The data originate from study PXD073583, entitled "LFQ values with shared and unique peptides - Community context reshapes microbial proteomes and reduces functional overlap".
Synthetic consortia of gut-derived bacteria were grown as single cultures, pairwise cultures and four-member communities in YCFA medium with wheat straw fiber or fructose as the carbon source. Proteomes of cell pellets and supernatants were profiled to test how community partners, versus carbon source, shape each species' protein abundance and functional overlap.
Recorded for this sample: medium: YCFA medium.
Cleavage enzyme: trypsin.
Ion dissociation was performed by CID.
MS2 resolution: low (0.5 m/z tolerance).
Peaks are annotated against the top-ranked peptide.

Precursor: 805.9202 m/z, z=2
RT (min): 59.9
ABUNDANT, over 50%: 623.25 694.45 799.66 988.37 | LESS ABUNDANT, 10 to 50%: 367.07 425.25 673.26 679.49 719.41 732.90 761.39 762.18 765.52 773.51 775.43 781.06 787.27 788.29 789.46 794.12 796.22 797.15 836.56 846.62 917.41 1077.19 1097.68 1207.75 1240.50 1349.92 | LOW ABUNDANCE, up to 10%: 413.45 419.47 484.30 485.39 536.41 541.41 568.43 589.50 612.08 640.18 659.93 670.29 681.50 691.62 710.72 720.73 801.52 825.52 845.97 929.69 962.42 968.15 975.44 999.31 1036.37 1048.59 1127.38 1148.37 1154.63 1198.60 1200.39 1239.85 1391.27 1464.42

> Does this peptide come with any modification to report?
No, none to report.

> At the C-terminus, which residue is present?
R = arginine.

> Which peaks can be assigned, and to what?
425.25: y3
623.25: y5
694.45: y6
765.52: y7
836.56: y8
999.31: y9
1198.60: y11
413.45: b3
484.30: b4
775.43: b6
846.62: b7
917.41: b8
988.37: b9
1349.92: b12
797.15: p-H2O++

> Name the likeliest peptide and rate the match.
#1 IWLAQYAAAPTYSR [almost certain]

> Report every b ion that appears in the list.
b3, b4, b6, b7, b8, b9 and b12.